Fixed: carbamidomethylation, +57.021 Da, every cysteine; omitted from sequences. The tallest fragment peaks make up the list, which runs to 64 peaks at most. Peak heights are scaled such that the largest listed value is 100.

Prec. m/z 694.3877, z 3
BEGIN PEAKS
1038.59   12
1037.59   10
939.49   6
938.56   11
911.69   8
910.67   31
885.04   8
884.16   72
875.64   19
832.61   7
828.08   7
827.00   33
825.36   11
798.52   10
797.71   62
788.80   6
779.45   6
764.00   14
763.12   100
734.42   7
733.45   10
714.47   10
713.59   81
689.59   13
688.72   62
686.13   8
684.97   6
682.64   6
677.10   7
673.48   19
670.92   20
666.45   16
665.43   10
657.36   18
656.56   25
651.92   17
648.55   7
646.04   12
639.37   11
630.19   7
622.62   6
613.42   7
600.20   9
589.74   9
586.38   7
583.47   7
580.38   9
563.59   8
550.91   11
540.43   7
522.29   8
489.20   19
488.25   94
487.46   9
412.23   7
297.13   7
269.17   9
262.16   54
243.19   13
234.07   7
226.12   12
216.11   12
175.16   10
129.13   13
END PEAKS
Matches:
#1 AGSVNKVILVGNLGRDPESR (prob. 99%)
Mass error: +1.1 ppm
Bonds covered: 13 of 19
Neutral mass: 2080.141 Da
Stretches of unproven order: N12-D16, P17-E18
Fragment matches: b(2) = 129.13, y(1) = 175.16, b(3) = 216.11, y(2) = 262.16, b(4)-H2O = 297.13, b(5)-NH3 = 412.23, y(4) = 488.25, y(4) 13C = 489.20, y(9)²⁺ = 522.29, y(10)²⁺ = 550.91, y(16)³⁺ = 589.74, y(11)²⁺ = 600.20, b(7)-NH3 = 639.37, y(18)³⁺ = 651.92, y(19)³⁺ = 670.92, precursor-H2O³⁺ = 688.72, y(13)²⁺ = 713.59, y(14)²⁺ = 763.12, b(16)²⁺ = 797.71, y(15)²⁺ = 827.00, y(16)²⁺ = 884.16, b(18)²⁺ = 910.67, b(11) = 1038.59

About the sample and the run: Species in the dataset: Rhizobium sp. Leaf68 and Sphingomonas sp. Leaf257. Digest: trypsin. Fragmentation was carried out by HCD, with Orbitrap Fusion as the instrument. Fragment m/z values are accurate only to about 0.5.